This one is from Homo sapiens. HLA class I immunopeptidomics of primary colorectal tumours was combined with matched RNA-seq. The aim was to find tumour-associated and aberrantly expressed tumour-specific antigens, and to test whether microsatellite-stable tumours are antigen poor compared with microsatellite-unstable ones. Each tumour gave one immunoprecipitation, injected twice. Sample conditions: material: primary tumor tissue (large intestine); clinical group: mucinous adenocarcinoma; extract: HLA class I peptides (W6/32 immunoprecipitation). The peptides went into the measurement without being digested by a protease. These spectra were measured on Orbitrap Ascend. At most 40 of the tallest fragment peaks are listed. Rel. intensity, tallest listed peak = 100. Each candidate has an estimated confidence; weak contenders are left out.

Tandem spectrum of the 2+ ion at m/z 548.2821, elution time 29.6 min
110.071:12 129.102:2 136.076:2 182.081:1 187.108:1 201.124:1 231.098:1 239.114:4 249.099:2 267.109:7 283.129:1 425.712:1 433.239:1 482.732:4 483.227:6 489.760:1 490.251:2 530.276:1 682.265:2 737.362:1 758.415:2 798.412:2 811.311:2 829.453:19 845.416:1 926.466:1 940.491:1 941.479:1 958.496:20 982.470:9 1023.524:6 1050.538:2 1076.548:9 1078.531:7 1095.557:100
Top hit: HEAERINNI
ID confidence: 99%
Other candidates: nothing close
Modifications: none
Theoretical neutral mass: 1094.5469 Da
Precursor error: +2.5 ppm
Bond coverage: 5 of 8
From protein: Probable ATP-dependent RNA helicase DDX10 (DDX10, Q13206)
Protein positions: 183-191
Observed mass: 1094.550 Da
Explained peaks: [(110.071, "immonium H"), (239.114, "a2"), (249.099, "b2-H2O"), (267.109, "b2"), (425.712, "b7^2"), (482.732, "b8^2"), (758.415, "y6"), (829.453, "y7"), (940.491, "y8-H2O"), (958.496, "y8"), (1095.557, "p")]